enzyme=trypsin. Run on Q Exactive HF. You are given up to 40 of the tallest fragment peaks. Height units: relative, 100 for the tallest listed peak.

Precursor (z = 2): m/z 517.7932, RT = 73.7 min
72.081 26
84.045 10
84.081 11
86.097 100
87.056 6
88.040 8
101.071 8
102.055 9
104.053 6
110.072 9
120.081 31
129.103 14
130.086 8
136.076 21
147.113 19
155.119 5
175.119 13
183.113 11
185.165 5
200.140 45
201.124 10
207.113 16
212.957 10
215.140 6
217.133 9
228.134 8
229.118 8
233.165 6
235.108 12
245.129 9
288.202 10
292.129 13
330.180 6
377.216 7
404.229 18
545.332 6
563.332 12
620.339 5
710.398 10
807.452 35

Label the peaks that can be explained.
175.119 y1, 288.202 y2, 563.332 y4, 710.398 y5, 807.452 y6, 404.229 y6^2+, 228.134 b2, 87.056 a1, 200.140 a2, 217.133 int. PF-28, 245.129 int. PF, 84.045 Q-17 immonium, 86.097 L/I immonium, 101.071 Q immonium, 120.081 F immonium

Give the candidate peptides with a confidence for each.
NLPFFQLR
Certainty: 0.99

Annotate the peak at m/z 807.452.
The signal at m/z 807.452 corresponds to y6, namely the last 6 residues (PFFQLR), charge 1+.